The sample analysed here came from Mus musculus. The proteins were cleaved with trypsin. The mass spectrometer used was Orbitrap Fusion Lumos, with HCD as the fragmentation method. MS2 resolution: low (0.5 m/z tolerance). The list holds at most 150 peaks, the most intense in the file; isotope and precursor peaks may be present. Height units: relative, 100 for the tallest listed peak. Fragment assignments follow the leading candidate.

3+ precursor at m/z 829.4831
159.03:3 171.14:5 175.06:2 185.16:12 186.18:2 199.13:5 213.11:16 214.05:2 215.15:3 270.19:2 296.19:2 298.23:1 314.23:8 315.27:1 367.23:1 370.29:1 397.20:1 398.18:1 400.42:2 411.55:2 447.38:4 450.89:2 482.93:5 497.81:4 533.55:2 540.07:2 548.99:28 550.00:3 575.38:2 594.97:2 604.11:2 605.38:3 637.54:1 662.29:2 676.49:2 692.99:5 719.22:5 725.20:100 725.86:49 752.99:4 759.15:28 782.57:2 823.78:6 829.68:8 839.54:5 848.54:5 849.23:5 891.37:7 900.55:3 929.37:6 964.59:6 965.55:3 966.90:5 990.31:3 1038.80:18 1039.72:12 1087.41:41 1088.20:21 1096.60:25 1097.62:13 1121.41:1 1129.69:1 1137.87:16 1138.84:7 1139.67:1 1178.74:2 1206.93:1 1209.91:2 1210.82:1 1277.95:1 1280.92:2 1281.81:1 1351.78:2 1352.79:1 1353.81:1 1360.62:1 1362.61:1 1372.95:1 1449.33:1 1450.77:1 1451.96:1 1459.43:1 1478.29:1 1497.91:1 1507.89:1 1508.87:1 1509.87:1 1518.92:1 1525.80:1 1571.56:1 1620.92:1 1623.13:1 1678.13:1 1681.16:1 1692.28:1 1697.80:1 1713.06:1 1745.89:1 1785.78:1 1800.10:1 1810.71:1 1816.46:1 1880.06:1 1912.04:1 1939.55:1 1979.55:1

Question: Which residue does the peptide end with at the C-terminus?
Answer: R, that is, arginine.

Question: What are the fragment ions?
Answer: 400.42 y7++, 900.55 y8, 1096.60 y10, 548.99 y10++, 605.38 y11++, 1280.92 y12, 725.86 y14++, 839.54 y17++, 990.31 y20++, 1038.80 y21++, 692.99 y21+++, 1087.41 y22++, 725.20 y22+++, 1137.87 y23++, 759.15 y23+++, 213.11 b2, 314.23 b3, 296.19 b3-H2O, 848.54 b9-H2O, 185.16 a2, 823.78 precursor-H2O+++, 1097.62 y10 isotope, 1281.81 y12 isotope

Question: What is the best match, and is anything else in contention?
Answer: VITPPTSIGLGVAAIPVTHSLSLSR
Conf.: 99%

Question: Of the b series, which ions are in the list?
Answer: b2 and b3.

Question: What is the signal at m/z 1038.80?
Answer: m/z 1038.80 is y21++: the last 21 residues (PTSIGLGVAAIPVTHSLSLSR), charge 2+.

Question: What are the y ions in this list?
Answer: y7, y8, y10, y11, y12, y14, y17, y20, y21, y22 and y23.

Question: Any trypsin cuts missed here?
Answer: It has none.